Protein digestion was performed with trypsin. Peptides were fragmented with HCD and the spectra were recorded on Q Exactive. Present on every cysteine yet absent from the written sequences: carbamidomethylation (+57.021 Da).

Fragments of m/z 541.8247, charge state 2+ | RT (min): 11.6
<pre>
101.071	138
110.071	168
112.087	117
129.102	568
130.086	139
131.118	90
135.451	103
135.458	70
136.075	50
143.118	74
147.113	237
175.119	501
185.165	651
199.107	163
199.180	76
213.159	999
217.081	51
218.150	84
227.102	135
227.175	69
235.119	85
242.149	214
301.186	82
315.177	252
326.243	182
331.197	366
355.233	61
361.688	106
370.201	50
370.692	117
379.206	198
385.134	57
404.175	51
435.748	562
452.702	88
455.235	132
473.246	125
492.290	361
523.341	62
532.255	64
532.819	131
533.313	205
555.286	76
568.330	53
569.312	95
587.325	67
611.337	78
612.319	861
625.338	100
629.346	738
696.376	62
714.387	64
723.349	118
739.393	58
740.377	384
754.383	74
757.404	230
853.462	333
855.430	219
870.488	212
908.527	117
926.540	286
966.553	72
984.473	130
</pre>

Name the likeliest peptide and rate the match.
VLIQPSNRR
ID confidence: 99%

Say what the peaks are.
imm Q = 101.071, imm R-NH3 = 112.087, y1 = 175.119, a2 = 185.165, LI-CO internal = 199.180, b2 = 213.159, LI internal = 227.175, IQ internal = 242.149, y5 2+ = 315.177, b3 = 326.243, LIQ internal = 355.233, y6-H2O 2+ = 370.201, y6-NH3 2+ = 370.692, y6 2+ = 379.206, y7 2+ = 435.748, PSNR internal = 455.235, y8 2+ = 492.290, precursor-H2O 2+ = 532.819, precursor-NH3 2+ = 533.313, y5-H2O = 611.337, y5-NH3 = 612.319, y5 = 629.346, y6-H2O = 739.393, y6-NH3 = 740.377, y6 = 757.404, y7-NH3 = 853.462, y7 = 870.488, b8 = 908.527, y8-NH3 = 966.553